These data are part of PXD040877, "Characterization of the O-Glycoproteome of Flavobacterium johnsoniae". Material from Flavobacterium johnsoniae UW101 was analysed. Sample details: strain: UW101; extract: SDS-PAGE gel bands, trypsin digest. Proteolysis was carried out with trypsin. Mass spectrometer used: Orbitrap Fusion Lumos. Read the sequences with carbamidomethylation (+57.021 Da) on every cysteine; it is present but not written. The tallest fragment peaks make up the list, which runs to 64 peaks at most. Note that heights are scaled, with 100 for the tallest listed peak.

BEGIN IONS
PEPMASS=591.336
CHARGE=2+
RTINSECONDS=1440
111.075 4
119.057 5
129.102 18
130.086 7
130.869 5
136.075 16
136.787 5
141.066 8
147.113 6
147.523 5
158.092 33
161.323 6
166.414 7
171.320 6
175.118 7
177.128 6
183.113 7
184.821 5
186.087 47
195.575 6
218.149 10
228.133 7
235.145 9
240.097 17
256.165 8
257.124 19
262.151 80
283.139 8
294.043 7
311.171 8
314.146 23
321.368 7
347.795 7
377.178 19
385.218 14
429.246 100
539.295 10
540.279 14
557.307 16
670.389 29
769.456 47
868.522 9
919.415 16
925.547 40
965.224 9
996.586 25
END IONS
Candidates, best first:
1) NAAGVVIQPNAK | 99%
Mods: none
Calculated monoisotopic mass: 1180.6564 Da
Intensity explained: 63%
Cleavages seen: 9 of 11
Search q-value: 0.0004
From protein: SusC-like TonB-dependent receptor (Fjoh_1560, A5FJN2)
Taxon: Flavobacterium johnsoniae
Measured neutral mass: 1180.657 Da
Residues whose order the peaks leave open: N1-A2, P9-N10
Peak annotations:
129.102  y1-H2O
130.086  y1-NH3
147.113  y1
158.092  a2
186.087  b2
218.149  y2
228.133  internal-AGV
240.097  b3-NH3
256.165  internal-GVV
257.124  b3
283.139  internal-PNA
314.146  b4
429.246  y4
540.279  y5-NH3
557.307  y5
670.389  y6
769.456  y7
868.522  y8
925.547  y9
996.586  y10